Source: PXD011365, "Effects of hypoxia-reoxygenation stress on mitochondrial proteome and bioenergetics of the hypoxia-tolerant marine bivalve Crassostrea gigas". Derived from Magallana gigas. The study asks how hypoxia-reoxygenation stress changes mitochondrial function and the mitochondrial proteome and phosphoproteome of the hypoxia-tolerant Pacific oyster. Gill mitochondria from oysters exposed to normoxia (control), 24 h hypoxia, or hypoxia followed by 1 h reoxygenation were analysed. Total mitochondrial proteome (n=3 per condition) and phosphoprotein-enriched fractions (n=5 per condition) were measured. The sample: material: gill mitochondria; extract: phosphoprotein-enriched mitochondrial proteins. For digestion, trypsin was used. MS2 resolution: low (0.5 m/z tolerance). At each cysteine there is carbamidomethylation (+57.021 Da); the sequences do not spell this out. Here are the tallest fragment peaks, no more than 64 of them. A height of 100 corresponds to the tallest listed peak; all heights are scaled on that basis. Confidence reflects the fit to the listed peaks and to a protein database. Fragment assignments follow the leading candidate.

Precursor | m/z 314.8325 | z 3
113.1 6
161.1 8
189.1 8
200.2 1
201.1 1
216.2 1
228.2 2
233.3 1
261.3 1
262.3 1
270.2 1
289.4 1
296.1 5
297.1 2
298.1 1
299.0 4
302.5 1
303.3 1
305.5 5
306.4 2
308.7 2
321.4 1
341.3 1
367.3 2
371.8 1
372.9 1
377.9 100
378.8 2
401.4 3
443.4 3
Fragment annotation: a2 = 161.1, b2 = 189.1, y6^2 = 377.9, y7^2 = 443.4
Putative peptide: GMLHLESR
Probability correct: 90%
Mods: none; Chemical formula: C39H67N13O12S; Calculated mass: 941.4753 Da; Cleavages seen: 2 of 7; Observed mass: 941.476 Da; Order taken from the database: L3-R8